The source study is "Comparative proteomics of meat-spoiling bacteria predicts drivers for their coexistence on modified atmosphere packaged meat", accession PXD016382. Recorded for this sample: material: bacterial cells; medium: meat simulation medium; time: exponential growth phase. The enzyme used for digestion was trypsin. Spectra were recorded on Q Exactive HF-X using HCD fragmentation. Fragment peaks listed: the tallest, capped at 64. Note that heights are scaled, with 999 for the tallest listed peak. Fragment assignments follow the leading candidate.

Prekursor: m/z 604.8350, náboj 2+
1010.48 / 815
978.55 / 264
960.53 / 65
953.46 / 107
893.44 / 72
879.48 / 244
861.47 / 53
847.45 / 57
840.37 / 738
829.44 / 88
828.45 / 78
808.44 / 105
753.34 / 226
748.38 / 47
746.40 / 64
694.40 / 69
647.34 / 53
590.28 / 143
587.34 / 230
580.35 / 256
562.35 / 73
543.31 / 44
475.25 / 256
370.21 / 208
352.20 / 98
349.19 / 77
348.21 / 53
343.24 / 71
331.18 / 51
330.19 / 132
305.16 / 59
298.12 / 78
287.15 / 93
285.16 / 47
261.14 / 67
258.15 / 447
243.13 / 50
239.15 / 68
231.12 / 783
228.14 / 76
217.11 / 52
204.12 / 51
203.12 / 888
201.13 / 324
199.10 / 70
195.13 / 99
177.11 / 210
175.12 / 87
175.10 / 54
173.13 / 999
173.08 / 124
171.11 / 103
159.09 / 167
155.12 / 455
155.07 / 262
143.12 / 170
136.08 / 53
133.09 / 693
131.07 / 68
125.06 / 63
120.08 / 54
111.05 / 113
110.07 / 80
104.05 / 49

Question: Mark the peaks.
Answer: 370.21 [y3] | 580.35 [y5] | 694.40 [y6] | 808.44 [y7] | 879.48 [y8] | 978.55 [y9] | 231.12 [b2] | 330.19 [b3] | 352.20 [y3-H2O] | 562.35 [y5-H2O] | 861.47 [y8-H2O] | 960.53 [y9-H2O] | 203.12 [a2] | 348.21 [internal PLH] | 104.05 [imm. M] | 110.07 [imm. H]

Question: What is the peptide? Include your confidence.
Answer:
1. VMVANNPLHTL: 0.99

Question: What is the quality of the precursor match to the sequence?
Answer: The error is +14.2 ppm relative to the theoretical m/z of 604.8264.

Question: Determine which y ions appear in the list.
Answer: y3, y5, y6, y7, y8 and y9.

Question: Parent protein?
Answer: Cytochrome d ubiquinol oxidase subunit II (cydB, A0AB35G054, Leuconostoc gelidum), residues 279 to 289 (not unique: other genes encoding it, 1).